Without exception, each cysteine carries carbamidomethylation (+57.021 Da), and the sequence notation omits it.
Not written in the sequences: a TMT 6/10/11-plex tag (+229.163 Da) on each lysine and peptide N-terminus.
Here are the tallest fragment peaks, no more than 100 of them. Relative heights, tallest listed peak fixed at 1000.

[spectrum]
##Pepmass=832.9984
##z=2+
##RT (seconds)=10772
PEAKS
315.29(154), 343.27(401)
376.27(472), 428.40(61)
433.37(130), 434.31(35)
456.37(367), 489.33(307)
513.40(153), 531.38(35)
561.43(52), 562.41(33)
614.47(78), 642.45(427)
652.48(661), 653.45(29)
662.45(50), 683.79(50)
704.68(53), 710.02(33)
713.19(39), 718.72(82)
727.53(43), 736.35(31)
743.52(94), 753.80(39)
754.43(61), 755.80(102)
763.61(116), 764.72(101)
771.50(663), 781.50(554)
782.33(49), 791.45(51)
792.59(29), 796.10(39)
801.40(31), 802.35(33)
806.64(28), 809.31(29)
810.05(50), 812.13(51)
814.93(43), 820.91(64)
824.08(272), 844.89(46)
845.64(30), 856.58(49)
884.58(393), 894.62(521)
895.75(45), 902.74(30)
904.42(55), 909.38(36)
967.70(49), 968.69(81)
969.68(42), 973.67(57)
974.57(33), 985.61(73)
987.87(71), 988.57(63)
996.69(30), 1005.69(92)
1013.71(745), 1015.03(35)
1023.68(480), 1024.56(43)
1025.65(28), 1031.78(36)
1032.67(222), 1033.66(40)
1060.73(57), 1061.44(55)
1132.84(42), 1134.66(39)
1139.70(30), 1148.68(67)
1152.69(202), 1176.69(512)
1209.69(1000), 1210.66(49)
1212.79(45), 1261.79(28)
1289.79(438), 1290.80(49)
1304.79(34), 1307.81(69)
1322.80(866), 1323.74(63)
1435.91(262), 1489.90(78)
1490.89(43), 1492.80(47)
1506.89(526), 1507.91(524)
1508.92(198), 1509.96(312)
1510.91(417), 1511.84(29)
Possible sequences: {"LLGEEIEYLK": "near certain, 99%"}
Formula: C72[13C]8H131N13[15N]2O22
Error: +1.2 ppm
Backbone bonds with an ion: 9 of 9
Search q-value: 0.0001
Organism: Homo sapiens
Precursor neutral mass: 1663.982 Da
Residues the ladder does not order: none
What each peak is: a1 315.29, b1 343.27, y1 376.27, a2 428.40, b2 456.37, y2 489.33, b3 513.40, a4 614.47, b4 642.45, y3 652.48, y3 isotope 653.45, a5 743.52, b5 771.50, y4 781.50, y4 isotope 782.33, precursor-H2O++ 824.08, a6 856.58, b6 884.58, y5 894.62, y5 isotope 895.75, a7 985.61, y6-H2O 1005.69, b7 1013.71, y6 1023.68, y6 isotope 1024.56, y7-H2O 1134.66, a8 1148.68, y7 1152.69, b8 1176.69, y8 1209.69, y8 isotope 1210.66, a9 1261.79, b9 1289.79, b9 isotope 1290.80, y9-H2O 1304.79, y9 1322.80, y9 isotope 1323.74

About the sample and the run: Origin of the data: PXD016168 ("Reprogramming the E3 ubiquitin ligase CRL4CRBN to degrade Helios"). The sample was obtained from Homo sapiens. Sample conditions: run type: fraction series; strain: Jurkat; material: cells; health: T-cell acute lymphoblastic leukemia cell line; time: 4 hours; tmt channels: vehicle (DMSO) x3, ALV1 1 µM, ALV2 1 µM; fraction: 10. Proteins were proteolysed with trypsin. These are CID spectra acquired on Orbitrap Fusion Lumos. Fragment m/z values are accurate only to about 0.5.